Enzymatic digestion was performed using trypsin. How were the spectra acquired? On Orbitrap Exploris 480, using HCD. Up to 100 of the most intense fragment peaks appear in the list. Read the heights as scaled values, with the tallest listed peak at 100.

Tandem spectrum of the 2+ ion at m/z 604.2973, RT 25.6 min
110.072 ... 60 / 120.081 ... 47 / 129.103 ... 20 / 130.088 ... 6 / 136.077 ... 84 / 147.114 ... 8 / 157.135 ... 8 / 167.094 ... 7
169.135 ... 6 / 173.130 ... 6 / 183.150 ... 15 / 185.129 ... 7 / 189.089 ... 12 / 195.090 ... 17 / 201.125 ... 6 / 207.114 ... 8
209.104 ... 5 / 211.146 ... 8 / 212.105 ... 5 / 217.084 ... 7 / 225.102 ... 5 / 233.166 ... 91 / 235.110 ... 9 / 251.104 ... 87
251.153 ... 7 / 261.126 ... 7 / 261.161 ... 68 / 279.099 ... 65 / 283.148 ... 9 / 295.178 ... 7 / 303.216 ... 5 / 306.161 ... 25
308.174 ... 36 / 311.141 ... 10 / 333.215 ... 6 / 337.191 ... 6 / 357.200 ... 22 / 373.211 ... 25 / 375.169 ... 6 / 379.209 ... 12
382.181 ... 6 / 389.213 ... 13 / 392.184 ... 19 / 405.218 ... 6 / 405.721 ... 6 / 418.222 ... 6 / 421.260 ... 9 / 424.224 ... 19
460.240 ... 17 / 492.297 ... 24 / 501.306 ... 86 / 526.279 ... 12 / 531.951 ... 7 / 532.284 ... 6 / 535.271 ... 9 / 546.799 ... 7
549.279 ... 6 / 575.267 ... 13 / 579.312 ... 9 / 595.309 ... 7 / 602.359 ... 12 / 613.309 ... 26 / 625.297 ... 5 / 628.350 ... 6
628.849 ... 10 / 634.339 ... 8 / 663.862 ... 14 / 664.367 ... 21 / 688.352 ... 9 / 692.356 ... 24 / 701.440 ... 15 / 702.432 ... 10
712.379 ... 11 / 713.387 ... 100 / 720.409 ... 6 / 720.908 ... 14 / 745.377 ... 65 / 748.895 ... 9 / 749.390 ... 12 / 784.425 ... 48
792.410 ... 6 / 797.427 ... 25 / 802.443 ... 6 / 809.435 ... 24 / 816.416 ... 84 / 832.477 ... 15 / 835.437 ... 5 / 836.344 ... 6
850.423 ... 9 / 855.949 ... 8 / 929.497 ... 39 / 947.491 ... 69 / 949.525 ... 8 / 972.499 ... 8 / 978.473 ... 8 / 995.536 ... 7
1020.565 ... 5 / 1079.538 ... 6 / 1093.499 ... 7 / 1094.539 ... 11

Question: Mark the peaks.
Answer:
147.114  y1
373.211  y3
460.240  y4
575.267  y5
688.352  y6
745.377  y7
816.416  y8
929.497  y9
279.099  b2
392.184  b3
129.103  y1-H2O
130.088  y1-NH3
251.104  a2
405.218  YLAG internal
136.077  imm(Y)

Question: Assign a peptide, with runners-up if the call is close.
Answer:
* DYLAGLDSPEK - 0.99
Likely co-fragmented peptide: IGHLAPLSTVEHAIYPVSHNQK, 4+, precursor 603.58. Ions: b3 308.174, y3 389.213, b4 421.260, b5 492.297, y4 526.279, y5 613.309, b7 702.432, y6 712.379, y7 809.435, y8 972.499